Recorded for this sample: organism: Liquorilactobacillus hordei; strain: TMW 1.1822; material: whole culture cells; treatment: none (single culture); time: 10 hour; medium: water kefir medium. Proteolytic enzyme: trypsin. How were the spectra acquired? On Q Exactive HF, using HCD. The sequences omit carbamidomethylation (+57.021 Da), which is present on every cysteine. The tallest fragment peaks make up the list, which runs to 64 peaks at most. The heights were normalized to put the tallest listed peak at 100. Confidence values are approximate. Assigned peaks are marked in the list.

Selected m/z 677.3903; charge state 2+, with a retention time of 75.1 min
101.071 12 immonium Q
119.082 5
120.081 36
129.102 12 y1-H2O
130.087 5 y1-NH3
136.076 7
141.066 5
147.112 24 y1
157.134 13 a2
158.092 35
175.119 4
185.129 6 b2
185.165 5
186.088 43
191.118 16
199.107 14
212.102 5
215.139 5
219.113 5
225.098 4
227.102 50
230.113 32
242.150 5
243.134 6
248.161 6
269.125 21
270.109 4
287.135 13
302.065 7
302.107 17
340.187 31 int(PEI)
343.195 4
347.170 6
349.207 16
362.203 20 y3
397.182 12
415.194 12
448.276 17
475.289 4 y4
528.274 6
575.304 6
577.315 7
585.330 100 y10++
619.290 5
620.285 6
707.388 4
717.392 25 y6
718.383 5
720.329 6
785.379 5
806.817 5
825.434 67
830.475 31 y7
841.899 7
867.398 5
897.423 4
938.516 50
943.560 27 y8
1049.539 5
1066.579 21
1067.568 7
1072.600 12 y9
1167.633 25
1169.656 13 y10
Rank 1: LAPEIINQISQK 0.99
PTMs: none; Chemical formula: C60H104N16O19; Bond coverage: 8 of 11; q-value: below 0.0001; Protein match: NADPH-dependent FMN reductase (BSQ49_01195, A0A3S6QLZ1); Location: 52-63; Precursor neutral mass: 1352.766 Da; Residues whose order the peaks leave open: L1-A2, N7-Q8, S10-Q11
Looks chimeric with: NATQIFTEVTTK (2+), giving b2 186.088, y2 248.161, b3 287.135, y3 349.207, b4 415.194, y4 448.276, y7 825.434, y8 938.516, y9 1066.579, y10 1167.633